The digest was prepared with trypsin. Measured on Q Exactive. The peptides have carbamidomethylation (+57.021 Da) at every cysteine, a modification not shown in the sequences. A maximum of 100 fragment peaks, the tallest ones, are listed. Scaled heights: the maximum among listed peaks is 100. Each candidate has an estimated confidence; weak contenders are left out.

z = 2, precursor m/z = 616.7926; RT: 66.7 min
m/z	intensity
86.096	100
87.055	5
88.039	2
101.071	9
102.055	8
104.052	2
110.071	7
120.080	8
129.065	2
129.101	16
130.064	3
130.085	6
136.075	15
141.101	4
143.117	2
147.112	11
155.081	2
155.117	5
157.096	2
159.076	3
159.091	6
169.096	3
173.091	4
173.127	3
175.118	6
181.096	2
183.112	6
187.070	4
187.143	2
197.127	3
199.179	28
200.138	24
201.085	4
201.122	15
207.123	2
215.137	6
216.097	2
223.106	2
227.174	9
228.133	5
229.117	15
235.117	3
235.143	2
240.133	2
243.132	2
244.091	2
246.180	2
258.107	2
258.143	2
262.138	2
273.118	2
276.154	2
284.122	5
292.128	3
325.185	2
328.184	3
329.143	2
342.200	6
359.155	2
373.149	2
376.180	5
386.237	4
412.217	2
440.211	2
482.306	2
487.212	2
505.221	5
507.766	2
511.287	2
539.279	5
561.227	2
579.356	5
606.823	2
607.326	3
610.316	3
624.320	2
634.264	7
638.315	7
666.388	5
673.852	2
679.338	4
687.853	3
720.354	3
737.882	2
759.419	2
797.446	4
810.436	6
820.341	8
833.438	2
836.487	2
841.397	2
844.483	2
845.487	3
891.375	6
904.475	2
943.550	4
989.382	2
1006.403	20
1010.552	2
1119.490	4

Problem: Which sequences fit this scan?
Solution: ILDAWEENDK (confident)

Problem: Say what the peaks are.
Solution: L/I immonium = 86.096 | N immonium = 87.055 | D immonium = 88.039 | E immonium = 102.055 | y1-H2O = 129.101 | y1-NH3 = 130.085 | y1 = 147.112 | int. DA-CO = 159.076 | W immonium = 159.091 | int. DA = 187.070 | a2 = 199.179 | int. LD-CO = 201.122 | int. EN-CO = 216.097 | b2 = 227.174 | int. LD = 229.117 | int. EN = 244.091 | y2 = 262.138 | b3 = 342.200 | y3-NH3 = 359.155 | int. DAW = 373.149 | y3 = 376.180 | y4-H2O = 487.212 | y4 = 505.221 | y5 = 634.264 | y6 = 820.341 | y7 = 891.375 | y8-NH3 = 989.382 | y8 = 1006.403 | y9 = 1119.490

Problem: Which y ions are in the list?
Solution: y1, y2, y3, y4, y5, y6, y7, y8 and y9.